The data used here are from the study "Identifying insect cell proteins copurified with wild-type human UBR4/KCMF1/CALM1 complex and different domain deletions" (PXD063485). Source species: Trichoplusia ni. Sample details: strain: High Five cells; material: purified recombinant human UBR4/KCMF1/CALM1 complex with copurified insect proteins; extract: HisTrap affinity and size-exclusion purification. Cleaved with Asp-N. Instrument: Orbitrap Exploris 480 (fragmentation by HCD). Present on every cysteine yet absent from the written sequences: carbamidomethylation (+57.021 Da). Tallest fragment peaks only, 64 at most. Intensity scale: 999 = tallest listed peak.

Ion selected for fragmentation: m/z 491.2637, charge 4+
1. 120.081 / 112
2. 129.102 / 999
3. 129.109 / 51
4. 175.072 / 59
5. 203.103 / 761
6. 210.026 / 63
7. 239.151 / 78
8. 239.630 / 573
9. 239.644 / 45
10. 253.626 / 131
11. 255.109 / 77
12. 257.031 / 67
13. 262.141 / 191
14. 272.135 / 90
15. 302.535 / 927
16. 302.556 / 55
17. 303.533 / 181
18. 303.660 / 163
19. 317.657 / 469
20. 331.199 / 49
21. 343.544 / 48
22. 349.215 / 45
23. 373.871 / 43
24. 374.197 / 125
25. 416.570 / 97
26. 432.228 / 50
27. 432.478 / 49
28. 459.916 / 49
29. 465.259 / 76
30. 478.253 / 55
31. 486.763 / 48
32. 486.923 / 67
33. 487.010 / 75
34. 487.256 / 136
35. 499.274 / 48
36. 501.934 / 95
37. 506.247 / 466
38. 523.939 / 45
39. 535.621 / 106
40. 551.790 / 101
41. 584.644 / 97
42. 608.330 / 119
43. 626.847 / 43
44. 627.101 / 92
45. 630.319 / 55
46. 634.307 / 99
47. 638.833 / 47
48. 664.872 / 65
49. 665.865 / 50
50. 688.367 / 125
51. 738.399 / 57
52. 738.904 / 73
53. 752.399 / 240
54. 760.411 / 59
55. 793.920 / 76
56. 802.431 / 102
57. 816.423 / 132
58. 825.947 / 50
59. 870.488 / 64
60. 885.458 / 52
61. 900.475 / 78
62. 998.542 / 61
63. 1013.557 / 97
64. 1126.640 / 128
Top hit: DRPHQLIMREVQQKPS (high)
Mods: none; Molecular formula: C83H140N28O25S; Calculated monoisotopic mass: 1961.0265 Da; Precursor mass error: -0.4 ppm; Share of listed intensity explained: 39%; Bond coverage: 10 of 15; Observed mass: 1961.026 Da; Order not shown by the fragments: D1-R2, P3-H4, M8-E10, P15-S16
Assignments: y2+ (203.103), b4++ (253.626), b2-NH3+ (255.109), b2+ (272.135), b5++ (317.657), y3+ (331.199), b6++ (374.197), a4+ (478.253), precursor-H2O++++ (486.763), precursor-NH3++++ (487.010), b8-H2O++ (487.256), b12+++ (501.934), b4+ (506.247), y9++ (551.790), y10++ (608.330), b10-NH3++ (630.319), b5+ (634.307), b10++ (638.833), y11++ (664.872), b11++ (688.367), b12++ (752.399), b13++ (816.423)